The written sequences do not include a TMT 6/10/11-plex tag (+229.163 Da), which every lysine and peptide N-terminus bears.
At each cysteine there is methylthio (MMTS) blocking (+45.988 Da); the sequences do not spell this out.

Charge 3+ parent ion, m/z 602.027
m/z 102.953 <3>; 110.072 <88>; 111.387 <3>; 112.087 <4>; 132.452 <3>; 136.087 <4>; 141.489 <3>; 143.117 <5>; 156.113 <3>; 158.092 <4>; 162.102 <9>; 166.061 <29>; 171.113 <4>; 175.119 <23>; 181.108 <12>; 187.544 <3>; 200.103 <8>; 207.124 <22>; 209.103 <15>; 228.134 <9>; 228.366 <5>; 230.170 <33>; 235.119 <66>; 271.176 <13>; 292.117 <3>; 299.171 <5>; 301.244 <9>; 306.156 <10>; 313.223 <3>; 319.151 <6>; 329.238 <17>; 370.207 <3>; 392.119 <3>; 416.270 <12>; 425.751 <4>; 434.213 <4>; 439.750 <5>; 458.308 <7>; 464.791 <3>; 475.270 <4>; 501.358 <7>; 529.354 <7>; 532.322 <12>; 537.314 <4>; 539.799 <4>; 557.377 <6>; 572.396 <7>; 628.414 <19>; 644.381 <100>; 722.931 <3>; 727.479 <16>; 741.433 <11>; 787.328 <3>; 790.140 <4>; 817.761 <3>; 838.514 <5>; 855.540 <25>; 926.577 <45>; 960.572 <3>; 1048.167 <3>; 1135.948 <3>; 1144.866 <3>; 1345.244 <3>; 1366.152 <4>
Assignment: VSLDPHAQVAVGILR
Match confidence: 99%
PTMs: only the fixed ones | Elemental formula: C78[13C]4H139N22[15N]O22 | Calculated mass: 1803.0570 Da | Matched intensity: 82% | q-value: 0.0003 | Source protein: Glycogen debranching enzyme (AGL, P35574) | Residues the ladder does not order: G12-L14
Interpreted peaks:
m/z 102.953 <3> = n/a; 110.072 <88> = imm(H); 111.387 <3> = n/a; 112.087 <4> = imm(R-NH3); 132.452 <3> = n/a; 136.087 <4> = n/a; 141.489 <3> = n/a; 143.117 <5> = internal-VA-CO; 156.113 <3> = n/a; 158.092 <4> = y1-NH3; 162.102 <9> = n/a; 166.061 <29> = n/a; 171.113 <4> = internal-VA; 175.119 <23> = y1; 181.108 <12> = internal-HA-CO; 187.544 <3> = n/a; 200.103 <8> = internal-AQ; 207.124 <22> = internal-PH-CO; 209.103 <15> = internal-HA; 228.134 <9> = internal-QV; 228.366 <5> = n/a; 230.170 <33> = intact tag; 235.119 <66> = internal-PH; 271.176 <13> = y2-NH3; 292.117 <3> = n/a; 299.171 <5> = internal-AQV; 301.244 <9> = a1; 306.156 <10> = internal-PHA; 313.223 <3> = n/a; 319.151 <6> = n/a; 329.238 <17> = b1; 370.207 <3> = internal-AQVA; 392.119 <3> = n/a; 416.270 <12> = b2; 425.751 <4> = n/a; 434.213 <4> = internal-PHAQ; 439.750 <5> = b6 2+; 458.308 <7> = y4; 464.791 <3> = n/a; 475.270 <4> = b7 2+; 501.358 <7> = a3; 529.354 <7> = b3; 532.322 <12> = y10 2+; 537.314 <4> = n/a; 539.799 <4> = n/a; 557.377 <6> = y5; 572.396 <7> = n/a; 628.414 <19> = y6; 644.381 <100> = b4; 722.931 <3> = n/a; 727.479 <16> = y7; 741.433 <11> = b5; 787.328 <3> = n/a; 790.140 <4> = n/a; 817.761 <3> = n/a; 838.514 <5> = y8-NH3; 855.540 <25> = y8; 926.577 <45> = y9; 960.572 <3> = n/a; 1048.167 <3> = n/a; 1135.948 <3> = n/a; 1144.866 <3> = n/a; 1345.244 <3> = n/a; 1366.152 <4> = n/a

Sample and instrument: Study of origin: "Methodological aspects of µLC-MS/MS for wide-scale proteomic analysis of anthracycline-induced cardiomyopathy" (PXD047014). Organism: Oryctolagus cuniculus. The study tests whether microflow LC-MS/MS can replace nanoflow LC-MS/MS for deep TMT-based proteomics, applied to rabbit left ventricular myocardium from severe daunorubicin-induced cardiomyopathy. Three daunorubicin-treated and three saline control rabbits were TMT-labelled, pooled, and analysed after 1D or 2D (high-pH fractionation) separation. Recorded for this sample: strain: New Zealand White; material: left ventricular myocardium; tmt channels: daunorubicin-treated and saline control, 3 animals each. Enzyme used for proteolysis: trypsin. Spectra were recorded on Q Exactive using HCD fragmentation.